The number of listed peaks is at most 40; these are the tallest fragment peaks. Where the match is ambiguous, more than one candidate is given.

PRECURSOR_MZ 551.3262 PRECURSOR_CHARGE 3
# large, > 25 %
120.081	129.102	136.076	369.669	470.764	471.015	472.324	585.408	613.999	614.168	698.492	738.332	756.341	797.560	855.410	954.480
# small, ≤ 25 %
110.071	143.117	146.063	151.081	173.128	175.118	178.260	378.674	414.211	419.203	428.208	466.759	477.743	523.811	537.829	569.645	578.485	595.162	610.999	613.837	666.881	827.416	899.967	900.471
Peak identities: {"472.324": "y4+", "585.408": "y5+", "698.492": "y6+", "797.560": "y7+", "756.341": "b6+", "378.674": "b6++", "855.410": "b7+", "428.208": "b7++", "954.480": "b8+", "477.743": "b8++", "738.332": "b6-H2O+", "369.669": "b6-H2O++", "419.203": "b7-H2O++", "827.416": "a7+", "110.071": "imm. H", "136.076": "imm. Y"}
Suggested sequence: RHPDYSVVLLLRLA [0.90]
Calculated monoisotopic mass: 1650.9570 Da; Error: -0.1 ppm; Share of listed intensity explained: 46%; From protein: Albumin (ALB, P02768); Species: Homo sapiens; Precursor neutral mass: 1650.957 Da; Order taken from the database: R1-S6, L11-A14

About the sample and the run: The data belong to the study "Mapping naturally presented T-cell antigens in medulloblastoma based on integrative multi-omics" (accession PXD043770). Material from Homo sapiens was analysed. Experimental condition: material: brain tumor tissue; clinical group: medulloblastoma; extract: HLA class II immunoprecipitation (Tü39 and L243). No protease was used to prepare these peptides. The fragmentation method was HCD, and the measurements were made on Orbitrap Fusion Lumos.